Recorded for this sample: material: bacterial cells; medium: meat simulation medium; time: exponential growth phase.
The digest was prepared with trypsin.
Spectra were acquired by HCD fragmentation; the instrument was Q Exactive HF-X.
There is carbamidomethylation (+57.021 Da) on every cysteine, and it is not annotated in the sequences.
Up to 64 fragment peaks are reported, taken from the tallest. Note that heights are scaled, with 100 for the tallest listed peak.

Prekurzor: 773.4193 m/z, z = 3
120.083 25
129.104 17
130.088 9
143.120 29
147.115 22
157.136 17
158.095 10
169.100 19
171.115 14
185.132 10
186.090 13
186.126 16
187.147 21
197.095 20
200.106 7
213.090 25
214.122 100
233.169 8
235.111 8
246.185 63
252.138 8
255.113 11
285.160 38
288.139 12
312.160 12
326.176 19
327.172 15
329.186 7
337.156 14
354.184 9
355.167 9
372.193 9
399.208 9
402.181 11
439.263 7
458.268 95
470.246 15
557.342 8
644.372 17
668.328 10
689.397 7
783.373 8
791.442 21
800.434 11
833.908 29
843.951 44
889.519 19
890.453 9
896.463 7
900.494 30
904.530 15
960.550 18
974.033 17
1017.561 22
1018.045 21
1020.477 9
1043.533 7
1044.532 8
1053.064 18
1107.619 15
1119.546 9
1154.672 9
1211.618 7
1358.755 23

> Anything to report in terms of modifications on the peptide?
No modifications to list.

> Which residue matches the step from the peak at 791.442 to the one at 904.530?
The separation is 113.088, consistent with leucine or isoleucine (L/I) at residue mass 113.084.

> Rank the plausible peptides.
VNASFISTNETHLLFSVPDVK
Match confidence: 99%

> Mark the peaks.
- imm. F, 120.083
- y1-H2O, 129.104
- y1-NH3, 130.088
- y1, 147.115
- NA-CO internal, 158.095
- NA internal, 186.090
- a2, 186.126
- b2-NH3, 197.095
- PD internal, 213.090
- b2, 214.122
- SF internal, 235.111
- y2, 246.185
- b3, 285.160
- VPD internal, 312.160
- b4-H2O, 354.184
- b4-NH3, 355.167
- b4, 372.193
- y4, 458.268
- y5, 557.342
- y6, 644.372
- y7, 791.442
- y14(2+), 800.434
- y15(2+), 843.951
- y16(2+), 900.494
- y8, 904.530
- y17(2+), 974.033
- y19(2+), 1053.064
- y10, 1154.672

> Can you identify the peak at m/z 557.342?
The signal at m/z 557.342 corresponds to y5, namely the last 5 residues (VPDVK), charge 1+.

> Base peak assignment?
The m/z 214.122 peak is b2, meaning the first 2 residues (VN), charge 1+.